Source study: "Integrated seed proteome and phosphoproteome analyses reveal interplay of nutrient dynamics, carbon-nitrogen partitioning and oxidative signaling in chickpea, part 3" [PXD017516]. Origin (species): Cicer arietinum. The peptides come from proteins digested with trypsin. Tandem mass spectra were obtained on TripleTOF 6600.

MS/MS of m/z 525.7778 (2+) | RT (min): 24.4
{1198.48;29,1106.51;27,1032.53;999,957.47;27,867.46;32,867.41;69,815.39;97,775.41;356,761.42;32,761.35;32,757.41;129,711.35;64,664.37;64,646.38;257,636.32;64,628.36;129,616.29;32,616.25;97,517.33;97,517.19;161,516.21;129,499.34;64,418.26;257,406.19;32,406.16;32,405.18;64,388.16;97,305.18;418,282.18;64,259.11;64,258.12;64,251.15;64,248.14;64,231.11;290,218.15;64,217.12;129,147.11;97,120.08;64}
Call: QFEEVLSAK, near certain, 99%
Modified residues: none; Calculated mass: 1049.5393 Da; Intensity explained: 56%; Bonds covered: 7 of 8; Source protein: Endo-1,31,4-beta-D-glucanase-like (LOC101495167, A0A1S2YQJ2); Organism: Cicer arietinum; Order not fixed by the main ion series: Q1-F2
Explained peaks: [(305.18, "y3"), (775.41, "y7"), (418.26, "y4"), (646.38, "y6"), (517.19, "b4-17"), (516.21, "b4-18"), (628.36, "y6-18"), (757.41, "y7-18"), (147.11, "y1"), (388.16, "b3-17"), (517.33, "y5"), (616.25, "b5-17"), (815.39, "b7-18"), (120.08, "imm(F)"), (218.15, "y2"), (248.14, "a2"), (258.12, "b2-18"), (259.11, "b2-17"), (405.18, "b3"), (406.16, "int FEE")]